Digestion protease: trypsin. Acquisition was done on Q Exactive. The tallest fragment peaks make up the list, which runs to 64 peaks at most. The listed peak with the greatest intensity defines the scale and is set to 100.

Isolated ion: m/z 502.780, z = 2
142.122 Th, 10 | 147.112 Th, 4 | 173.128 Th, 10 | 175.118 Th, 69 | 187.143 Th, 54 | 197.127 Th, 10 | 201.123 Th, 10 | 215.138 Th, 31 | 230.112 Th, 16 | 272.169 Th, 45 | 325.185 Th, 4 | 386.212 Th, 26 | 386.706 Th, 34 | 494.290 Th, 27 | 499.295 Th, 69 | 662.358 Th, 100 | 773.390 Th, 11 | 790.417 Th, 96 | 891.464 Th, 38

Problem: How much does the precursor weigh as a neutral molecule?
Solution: The expression (m/z − 1.00728) × 2 evaluates to 1003.545 Da.

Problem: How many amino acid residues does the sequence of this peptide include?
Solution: Peptide length = 8 residues.

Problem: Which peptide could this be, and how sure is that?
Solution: ITQYLNPR
Probability correct: 0.99

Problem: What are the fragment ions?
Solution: y1 at 175.12, a2 at 187.14, b2-H2O at 197.13, b2 at 215.14, internal TQ at 230.11, y2 at 272.17, b3-H2O at 325.19, y3 at 386.21, y4 at 499.30, y5 at 662.36, y6-NH3 at 773.39, y6 at 790.42, y7 at 891.46

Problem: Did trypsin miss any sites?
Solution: Count: 0.

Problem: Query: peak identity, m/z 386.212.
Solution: What appears at m/z 386.212 is y3, namely the last 3 residues (NPR), charge 1+.

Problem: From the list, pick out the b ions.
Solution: b2.

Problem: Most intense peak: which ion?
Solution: The signal at m/z 662.358 is annotated y5: the last 5 residues (YLNPR), charge 1+.